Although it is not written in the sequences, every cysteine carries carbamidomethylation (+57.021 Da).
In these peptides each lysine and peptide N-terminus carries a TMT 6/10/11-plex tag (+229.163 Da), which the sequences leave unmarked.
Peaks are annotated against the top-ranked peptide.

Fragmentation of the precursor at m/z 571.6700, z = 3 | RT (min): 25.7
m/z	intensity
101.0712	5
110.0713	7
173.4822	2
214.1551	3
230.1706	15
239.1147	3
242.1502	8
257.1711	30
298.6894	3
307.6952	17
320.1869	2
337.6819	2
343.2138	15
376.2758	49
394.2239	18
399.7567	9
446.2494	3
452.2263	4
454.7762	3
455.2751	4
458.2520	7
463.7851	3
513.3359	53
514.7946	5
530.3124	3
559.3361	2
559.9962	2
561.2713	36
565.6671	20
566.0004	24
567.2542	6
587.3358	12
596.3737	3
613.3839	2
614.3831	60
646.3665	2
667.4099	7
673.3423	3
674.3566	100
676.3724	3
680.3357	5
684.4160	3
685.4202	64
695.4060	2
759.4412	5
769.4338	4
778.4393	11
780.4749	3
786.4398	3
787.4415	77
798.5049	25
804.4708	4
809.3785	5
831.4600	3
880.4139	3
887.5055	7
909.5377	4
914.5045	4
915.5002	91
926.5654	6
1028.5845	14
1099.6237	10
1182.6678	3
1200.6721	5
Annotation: 101.0712: imm. Q, 110.0713: imm. H, 214.1551: int LQ-CO, 230.1706: intact tag, 239.1147: int TH, 242.1502: int LQ, 257.1711: y2(2+), 298.6894: y3-H2O(2+), 307.6952: y3(2+), 343.2138: y4(2+), 376.2758: y1, 399.7567: y5(2+), 446.2494: b2, 454.7762: y6-H2O(2+), 455.2751: y6-NH3(2+), 463.7851: y6(2+), 513.3359: y2, 561.2713: b3, 565.6671: parent-H2O(3+), 566.0004: parent-NH3(3+), 596.3737: y3-H2O, 614.3831: y3, 646.3665: a4, 667.4099: y4-H2O, 674.3566: b4, 685.4202: y4, 759.4412: a5, 769.4338: b5-H2O, 787.4415: b5, 798.5049: y5, 887.5055: a6, 909.5377: y6-NH3, 915.5002: b6, 926.5654: y6, 1028.5845: b7, 1099.6237: b8, 1182.6678: b9-H2O, 1200.6721: b9
Candidate: SEDLLQIATHK
Conf.: near certain, 99%
Modified residues: only the fixed ones
Theoretical neutral mass: 1711.9874 Da
Mass error: +0.4 ppm
Intensity explained: 87%
Backbone bonds with an ion: 9 of 10
Residues whose order the peaks leave open: S1-E2

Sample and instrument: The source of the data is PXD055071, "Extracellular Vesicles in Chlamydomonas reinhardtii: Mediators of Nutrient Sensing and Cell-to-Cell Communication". The analysed material came from Chlamydomonas reinhardtii. Protein digestion was performed with trypsin. The instrument in this experiment was Orbitrap Fusion; ions were fragmented by HCD.